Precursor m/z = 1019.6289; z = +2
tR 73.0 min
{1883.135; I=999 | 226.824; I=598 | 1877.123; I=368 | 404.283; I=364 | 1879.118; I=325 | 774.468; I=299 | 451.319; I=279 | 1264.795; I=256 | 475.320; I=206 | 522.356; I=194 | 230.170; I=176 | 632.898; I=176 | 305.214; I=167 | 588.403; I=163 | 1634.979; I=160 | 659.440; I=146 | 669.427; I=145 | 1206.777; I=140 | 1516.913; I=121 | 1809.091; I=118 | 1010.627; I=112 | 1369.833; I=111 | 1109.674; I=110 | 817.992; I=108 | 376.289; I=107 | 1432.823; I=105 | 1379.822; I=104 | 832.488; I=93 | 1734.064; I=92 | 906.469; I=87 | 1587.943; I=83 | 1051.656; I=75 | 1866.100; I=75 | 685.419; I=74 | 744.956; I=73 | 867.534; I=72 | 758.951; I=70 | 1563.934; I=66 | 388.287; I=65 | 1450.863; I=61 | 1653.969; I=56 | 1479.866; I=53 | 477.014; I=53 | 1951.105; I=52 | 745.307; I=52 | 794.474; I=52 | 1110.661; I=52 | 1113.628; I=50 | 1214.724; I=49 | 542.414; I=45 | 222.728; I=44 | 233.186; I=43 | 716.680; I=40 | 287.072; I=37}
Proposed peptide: (tmtpro)-VALADK(tmtpro)YFAK(tmtpro)
Match confidence: 99%
Alternative assignments: none close
Modified residues: a TMTpro tag on the N-terminus, a TMTpro tag on K6 and a TMTpro tag on K10; Molecular formula: C78[13C]21H159N15[15N]6O23; Monoisotopic mass: 2037.2444 Da; Precursor error: -0.6 ppm; Matched intensity: 49%
Ions assigned:
* 404.283 = b1
* 774.468 = b5
* 451.319 = y1
* 1264.795 = y5
* 475.320 = b2
* 522.356 = y2
* 632.898 = y5++
* 305.214 = intact tag
* 588.403 = b3
* 1634.979 = y9
* 659.440 = b4
* 669.427 = y3
* 1206.777 = b6
* 1516.913 = b8
* 1010.627 = precursor-H2O++
* 1369.833 = b7
* 817.992 = y9++
* 376.289 = a1
* 1379.822 = y6
* 832.488 = y4
* 1587.943 = b9
* 685.419 = b7++
* 758.951 = b8++
* 1563.934 = y8
* 1450.863 = y7
* 794.474 = b9++

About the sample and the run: Digest: trypsin. What were the spectra measured on? Orbitrap Fusion Lumos.